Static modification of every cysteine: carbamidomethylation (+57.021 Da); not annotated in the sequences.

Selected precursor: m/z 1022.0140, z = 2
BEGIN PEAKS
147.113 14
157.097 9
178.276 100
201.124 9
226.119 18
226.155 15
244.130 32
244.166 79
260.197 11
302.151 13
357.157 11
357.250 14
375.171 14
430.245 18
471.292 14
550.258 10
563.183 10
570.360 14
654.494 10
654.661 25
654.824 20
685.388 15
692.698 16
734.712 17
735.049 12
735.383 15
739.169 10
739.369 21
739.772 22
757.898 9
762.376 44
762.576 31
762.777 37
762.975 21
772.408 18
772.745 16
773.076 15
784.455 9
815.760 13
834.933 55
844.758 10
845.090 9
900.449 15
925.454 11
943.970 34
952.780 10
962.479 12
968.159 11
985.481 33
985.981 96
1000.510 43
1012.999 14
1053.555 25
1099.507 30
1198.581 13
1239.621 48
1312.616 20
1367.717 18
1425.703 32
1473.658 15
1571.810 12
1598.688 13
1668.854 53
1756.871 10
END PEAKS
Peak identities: 147.113 [y1], 157.097 [b1], 226.119 [b2-H2O], 226.155 [y2-H2O], 244.130 [b2], 244.166 [y2], 302.151 [internal-PGF], 357.157 [b3-H2O], 357.250 [y3], 375.171 [b3], 430.245 [internal-PGFK], 471.292 [y4], 570.360 [y5], 685.388 [y6], 757.898 [y14 2+], 784.455 [y7], 834.933 [y16 2+], 943.970 [y18 2+], 1053.555 [y10], 1239.621 [y12], 1367.717 [y13], 1473.658 [b14], 1571.810 [y15], 1668.854 [y16]
Interpretation: [Carbamyl]-ISMPGFKGEGPDVDVNLPK
Probability: 0.90
Molecular formula: C90H143N23O29S; Mass error: -0.4 ppm; Explained intensity: 39%; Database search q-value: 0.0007; Protein match: Neuroblast differentiation-associated protein AHNAK (AHNAK, Q09666); Location: 2774-2792; Species: Homo sapiens; Precursor neutral mass: 2042.013 Da; Order not shown by the fragments: G8-E9, G10-D12

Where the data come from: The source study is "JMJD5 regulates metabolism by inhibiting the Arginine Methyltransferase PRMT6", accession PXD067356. Species listed for the study: Homo sapiens and Mus musculus. Sample conditions: genotype: JMJD5 catalytically dead mutant. The proteins were cleaved with trypsin. Instrument: Orbitrap Fusion Lumos; fragmentation: HCD.